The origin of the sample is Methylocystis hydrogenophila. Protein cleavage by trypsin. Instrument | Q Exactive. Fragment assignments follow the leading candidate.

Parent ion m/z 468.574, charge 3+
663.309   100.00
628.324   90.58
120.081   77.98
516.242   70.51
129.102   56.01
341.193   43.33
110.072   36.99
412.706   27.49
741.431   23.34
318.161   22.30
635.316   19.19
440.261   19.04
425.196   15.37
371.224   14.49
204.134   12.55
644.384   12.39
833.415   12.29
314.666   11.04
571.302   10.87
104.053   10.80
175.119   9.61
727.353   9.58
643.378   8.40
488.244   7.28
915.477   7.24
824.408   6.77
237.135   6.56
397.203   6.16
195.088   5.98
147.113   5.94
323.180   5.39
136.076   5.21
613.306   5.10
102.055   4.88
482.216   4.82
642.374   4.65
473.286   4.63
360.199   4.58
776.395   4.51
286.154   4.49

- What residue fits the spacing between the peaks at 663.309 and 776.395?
  The interval measures 113.086 and matches leucine or isoleucine (L/I), residue mass 113.084.

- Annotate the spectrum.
  y1 +K (147.113) | y2 +G (204.134) | y3 +H (341.193) | y4 +V (440.261) | y5 +M (571.302) | y5 2+ (286.154) | y6 +G (628.324) | y6 2+ (314.666) | b4 (516.242) | b5 +F (663.309) | b6 +L (776.395) | b7 +G (833.415) | y1-H2O (129.102) | y3-H2O (323.180) | a4 (488.244) | a5 (635.316) | HG internal (195.088) | VH internal (237.135) | GMVH internal (425.196) | imm E (102.055) | imm M (104.053) | imm H (110.072) | imm F (120.081)

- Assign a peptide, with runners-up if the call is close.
  TREEFLGMVHGK
Probability correct: 99%

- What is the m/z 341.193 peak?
  Peak m/z 341.193 -> y3: the last 3 residues (HGK), charge 1+.

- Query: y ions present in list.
  y1, y2, y3, y4, y5 and y6.

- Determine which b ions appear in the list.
  b4, b5, b6 and b7.